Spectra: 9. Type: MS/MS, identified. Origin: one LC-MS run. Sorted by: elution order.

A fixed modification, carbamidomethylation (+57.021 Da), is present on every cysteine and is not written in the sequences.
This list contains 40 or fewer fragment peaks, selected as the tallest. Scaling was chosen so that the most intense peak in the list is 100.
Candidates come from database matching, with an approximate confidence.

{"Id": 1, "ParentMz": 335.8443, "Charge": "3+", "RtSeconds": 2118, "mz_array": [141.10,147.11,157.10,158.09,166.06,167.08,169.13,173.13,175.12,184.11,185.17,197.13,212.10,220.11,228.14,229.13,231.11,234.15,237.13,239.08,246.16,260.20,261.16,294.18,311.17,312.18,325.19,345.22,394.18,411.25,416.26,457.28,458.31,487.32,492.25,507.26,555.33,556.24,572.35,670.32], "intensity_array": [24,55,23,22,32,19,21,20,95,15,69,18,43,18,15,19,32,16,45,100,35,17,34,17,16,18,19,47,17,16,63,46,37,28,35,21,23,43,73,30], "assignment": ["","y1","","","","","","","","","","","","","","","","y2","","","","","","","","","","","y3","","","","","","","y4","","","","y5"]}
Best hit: VVHYLCSK
Estimated confidence: 90%
Precursor mass error: -0.3 ppm | From protein: Lysosomal phospholipase A and acyltransferase (Pla2g15, Q675A5)

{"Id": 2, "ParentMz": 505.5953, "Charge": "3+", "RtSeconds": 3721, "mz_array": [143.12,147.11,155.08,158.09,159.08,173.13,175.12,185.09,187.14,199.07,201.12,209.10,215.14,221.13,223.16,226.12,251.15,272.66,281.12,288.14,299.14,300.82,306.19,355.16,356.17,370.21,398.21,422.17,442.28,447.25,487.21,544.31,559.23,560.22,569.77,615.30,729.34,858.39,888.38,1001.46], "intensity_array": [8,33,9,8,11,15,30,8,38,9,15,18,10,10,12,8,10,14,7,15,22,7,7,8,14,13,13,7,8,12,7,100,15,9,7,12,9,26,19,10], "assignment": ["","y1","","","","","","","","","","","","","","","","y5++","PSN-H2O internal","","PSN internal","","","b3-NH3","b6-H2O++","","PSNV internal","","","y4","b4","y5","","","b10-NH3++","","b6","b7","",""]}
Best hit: NEKDLEEIPSNVK
Estimated confidence: 99%
Precursor mass error: +1.1 ppm

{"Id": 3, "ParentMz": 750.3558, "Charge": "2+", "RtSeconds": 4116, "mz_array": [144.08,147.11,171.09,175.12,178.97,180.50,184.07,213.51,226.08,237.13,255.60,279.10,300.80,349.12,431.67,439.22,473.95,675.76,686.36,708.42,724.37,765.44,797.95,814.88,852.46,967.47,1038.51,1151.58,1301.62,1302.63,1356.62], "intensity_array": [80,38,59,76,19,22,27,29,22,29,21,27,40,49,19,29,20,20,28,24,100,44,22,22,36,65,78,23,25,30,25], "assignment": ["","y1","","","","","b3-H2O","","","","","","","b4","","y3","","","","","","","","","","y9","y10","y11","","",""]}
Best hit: GSGM[Oxidation]IAGEASLAYEK
Estimated confidence: 90%
Precursor mass error: -0.2 ppm

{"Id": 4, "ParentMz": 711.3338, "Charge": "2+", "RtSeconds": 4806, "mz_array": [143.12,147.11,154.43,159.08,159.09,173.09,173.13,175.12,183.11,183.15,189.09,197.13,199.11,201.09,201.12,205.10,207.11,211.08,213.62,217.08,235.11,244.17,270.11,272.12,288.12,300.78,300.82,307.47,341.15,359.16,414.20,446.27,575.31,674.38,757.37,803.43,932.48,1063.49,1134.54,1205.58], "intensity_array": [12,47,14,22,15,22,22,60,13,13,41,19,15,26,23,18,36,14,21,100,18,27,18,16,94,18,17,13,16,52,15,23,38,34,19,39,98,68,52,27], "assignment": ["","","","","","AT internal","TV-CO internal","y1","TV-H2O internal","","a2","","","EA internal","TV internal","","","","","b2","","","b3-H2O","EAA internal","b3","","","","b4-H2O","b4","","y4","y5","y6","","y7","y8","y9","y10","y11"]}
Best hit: SEAAMEEVEATVR
Estimated confidence: 99%
Precursor mass error: +1.9 ppm | From protein: HscB mitochondrial iron-sulfur cluster co-chaperone (Hscb, A0A8I6A2K9)

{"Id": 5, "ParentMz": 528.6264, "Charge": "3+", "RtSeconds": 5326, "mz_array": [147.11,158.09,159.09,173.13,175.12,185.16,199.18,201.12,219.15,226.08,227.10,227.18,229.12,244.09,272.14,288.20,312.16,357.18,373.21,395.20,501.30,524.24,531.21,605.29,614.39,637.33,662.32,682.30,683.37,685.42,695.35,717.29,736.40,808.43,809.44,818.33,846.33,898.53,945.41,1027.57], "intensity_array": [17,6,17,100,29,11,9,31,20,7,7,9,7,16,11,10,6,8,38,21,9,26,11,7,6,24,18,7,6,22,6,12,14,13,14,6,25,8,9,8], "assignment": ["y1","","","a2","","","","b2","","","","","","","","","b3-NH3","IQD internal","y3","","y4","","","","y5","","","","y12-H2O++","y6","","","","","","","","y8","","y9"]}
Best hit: SIQDIENVALKPEK
Estimated confidence: 99%
Precursor mass error: +0.5 ppm | From protein: Calcitonin gene-related peptide type 1 receptor (Calcrl, Q63118)

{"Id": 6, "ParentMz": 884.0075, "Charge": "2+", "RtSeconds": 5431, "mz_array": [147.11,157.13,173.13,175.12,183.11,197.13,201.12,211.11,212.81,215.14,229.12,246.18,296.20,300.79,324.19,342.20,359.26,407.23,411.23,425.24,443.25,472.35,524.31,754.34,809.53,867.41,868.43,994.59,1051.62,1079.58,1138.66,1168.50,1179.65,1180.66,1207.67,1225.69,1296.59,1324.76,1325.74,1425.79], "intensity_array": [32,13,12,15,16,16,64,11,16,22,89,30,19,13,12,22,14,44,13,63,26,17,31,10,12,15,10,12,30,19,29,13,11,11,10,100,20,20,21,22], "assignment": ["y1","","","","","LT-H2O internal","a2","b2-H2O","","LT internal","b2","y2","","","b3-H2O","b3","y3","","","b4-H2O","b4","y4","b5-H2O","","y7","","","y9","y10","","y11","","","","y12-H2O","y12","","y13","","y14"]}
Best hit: EVLTVSSGGQHTVLLVK
Estimated confidence: 99%
Precursor mass error: +3.8 ppm | From protein: Regulator of chromosome condensation 1 (Rcc1, A0A8I6AEW5)

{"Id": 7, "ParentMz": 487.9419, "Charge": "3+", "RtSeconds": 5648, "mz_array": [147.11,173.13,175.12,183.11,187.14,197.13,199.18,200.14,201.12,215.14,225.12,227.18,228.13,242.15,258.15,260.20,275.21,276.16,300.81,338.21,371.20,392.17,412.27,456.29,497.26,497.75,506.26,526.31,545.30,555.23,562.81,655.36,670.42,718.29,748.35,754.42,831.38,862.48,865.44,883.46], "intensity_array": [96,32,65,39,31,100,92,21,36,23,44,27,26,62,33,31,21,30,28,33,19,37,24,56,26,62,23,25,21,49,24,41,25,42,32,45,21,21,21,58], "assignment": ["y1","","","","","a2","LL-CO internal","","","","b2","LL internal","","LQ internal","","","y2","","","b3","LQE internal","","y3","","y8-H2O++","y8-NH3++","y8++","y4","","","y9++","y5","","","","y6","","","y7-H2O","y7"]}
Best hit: [Gln->pyro-Glu]-QLLLQEVENHKK
Estimated confidence: 99%
Precursor mass error: +3.5 ppm | From protein: Vesicle transport protein SEC20 (Bnip1, Q8VHI8)

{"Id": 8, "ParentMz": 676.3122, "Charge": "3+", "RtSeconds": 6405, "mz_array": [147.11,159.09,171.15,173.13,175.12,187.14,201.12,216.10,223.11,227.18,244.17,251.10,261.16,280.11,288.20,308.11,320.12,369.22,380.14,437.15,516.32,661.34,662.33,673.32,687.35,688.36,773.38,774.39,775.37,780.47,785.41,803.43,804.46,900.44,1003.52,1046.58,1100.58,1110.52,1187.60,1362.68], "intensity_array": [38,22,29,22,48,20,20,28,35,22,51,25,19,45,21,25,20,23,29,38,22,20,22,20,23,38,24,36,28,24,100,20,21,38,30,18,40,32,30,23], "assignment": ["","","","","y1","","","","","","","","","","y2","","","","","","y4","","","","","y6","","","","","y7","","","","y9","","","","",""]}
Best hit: FNADNM[Oxidation]EVSAFPGDVEIR
Estimated confidence: 90%
Precursor mass error: +2.2 ppm | From protein: Xylulose kinase (Xylb, Q3MIF4)

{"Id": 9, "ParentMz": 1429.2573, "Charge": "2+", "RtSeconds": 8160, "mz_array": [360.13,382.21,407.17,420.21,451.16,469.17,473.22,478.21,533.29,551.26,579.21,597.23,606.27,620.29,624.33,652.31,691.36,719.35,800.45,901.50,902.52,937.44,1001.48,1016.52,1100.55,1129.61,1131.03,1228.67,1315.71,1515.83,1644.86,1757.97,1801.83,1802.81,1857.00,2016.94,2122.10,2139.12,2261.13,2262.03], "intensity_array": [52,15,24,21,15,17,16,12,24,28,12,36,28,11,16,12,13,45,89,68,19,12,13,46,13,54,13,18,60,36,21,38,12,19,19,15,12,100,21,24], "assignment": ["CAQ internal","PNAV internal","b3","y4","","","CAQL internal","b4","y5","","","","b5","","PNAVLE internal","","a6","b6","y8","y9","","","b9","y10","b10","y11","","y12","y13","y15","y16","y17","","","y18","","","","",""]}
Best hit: FVCAQLPNAVLESISVIDTPGILSGEK
Estimated confidence: 99%
Precursor mass error: +2.0 ppm | From protein: EH domain-containing protein 3 (Ehd3, Q8R491)

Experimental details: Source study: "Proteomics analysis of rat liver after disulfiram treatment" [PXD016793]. The biological source of the sample is Rattus norvegicus. Recorded for this sample: strain: Sprague-Dawley; material: liver; treatment: disulfiram; dose: 100 mg/kg body weight; medium: standard diet; time: 12 weeks. The protein sample was treated with trypsin for digestion. Which instrument and fragmentation? Q Exactive and HCD.